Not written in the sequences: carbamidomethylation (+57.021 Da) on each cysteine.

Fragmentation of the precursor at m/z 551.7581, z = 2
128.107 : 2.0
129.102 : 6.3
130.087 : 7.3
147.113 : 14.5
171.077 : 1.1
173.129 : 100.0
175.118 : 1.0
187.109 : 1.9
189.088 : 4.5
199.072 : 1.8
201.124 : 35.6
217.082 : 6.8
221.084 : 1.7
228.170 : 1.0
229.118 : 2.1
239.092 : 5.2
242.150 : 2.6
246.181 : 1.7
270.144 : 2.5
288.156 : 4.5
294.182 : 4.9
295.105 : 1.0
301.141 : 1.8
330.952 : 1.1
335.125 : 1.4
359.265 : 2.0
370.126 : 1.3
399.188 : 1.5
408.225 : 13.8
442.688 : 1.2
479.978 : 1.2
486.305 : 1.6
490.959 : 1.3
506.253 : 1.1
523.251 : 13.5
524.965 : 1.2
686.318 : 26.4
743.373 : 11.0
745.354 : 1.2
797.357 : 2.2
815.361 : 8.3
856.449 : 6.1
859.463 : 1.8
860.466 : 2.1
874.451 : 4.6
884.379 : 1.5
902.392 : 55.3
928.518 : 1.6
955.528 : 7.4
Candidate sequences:
1) SLSEYN[Deamidated]NFK: very high
Mods: deamidation on N6
Mass error: +3.4 ppm
Explained intensity: 81%
Bond coverage: 7 of 8
Organism: Homo sapiens
Observed mass: 1101.502 Da
Identified fragments:
mz,ion
173.129,a2
902.392,y7
201.124,b2
686.318,y5
147.113,y1
408.225,y3
523.251,y4
815.361,y6
130.087,y1-17
217.082,internal SE
129.102,y1-18
294.182,y2
288.156,b3
189.088,internal SE-28
270.144,b3-18
199.072,internal SE-18
399.188,b4-18
884.379,y7-18

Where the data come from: Source organism: Homo sapiens. Enzyme used for proteolysis: trypsin. How were the ions fragmented? By HCD.